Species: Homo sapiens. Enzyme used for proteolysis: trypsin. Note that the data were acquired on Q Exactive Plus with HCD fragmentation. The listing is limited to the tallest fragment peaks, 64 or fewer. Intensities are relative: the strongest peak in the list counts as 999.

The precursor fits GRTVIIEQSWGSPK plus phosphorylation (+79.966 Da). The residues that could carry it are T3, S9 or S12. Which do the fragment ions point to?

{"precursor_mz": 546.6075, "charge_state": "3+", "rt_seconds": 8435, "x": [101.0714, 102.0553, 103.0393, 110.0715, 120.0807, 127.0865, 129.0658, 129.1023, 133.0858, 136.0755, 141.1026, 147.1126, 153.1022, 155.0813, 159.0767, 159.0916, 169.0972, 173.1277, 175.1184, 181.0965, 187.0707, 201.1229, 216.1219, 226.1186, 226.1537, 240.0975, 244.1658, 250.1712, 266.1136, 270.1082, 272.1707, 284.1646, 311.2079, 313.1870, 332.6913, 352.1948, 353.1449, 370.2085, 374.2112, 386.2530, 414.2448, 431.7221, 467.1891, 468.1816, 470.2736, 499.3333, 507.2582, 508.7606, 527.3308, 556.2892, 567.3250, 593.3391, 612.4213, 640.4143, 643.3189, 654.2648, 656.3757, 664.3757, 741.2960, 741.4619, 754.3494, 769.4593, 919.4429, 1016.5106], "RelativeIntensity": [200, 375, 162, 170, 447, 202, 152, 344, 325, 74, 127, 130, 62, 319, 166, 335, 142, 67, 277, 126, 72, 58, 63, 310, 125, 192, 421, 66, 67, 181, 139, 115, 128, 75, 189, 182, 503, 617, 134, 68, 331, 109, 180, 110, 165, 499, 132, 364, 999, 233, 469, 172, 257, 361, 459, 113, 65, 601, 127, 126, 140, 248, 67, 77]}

The assignment to S12 agrees with y4 at 468.1816 and y5 at 654.2648, while the assignment to S9 does not. ion(s): b4 at 414.2448, b5 at 527.3308 and b6 at 640.4143 | fits: S12 | does not fit: T3. S12 carries the modification: GRTVIIEQSWGS[+79.9663]PK.

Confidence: 0.99
Fragment annotation: 101.0714 imm Q, 102.0553 imm E, 129.1023 y1-H2O, 147.1126 y1, 159.0916 imm W, 226.1537 y2-H2O, 244.1658 y2, 313.1870 y3-H3PO4, 370.2085 y4-H3PO4, 386.2530 a4, 414.2448 b4, 468.1816 y4, 499.3333 a5, 507.2582 y9-H3PO4++, 527.3308 b5, 556.2892 y5-H3PO4, 612.4213 a6, 640.4143 b6, 643.3189 y6-H3PO4, 654.2648 y5, 741.2960 y6, 741.4619 a7, 769.4593 b7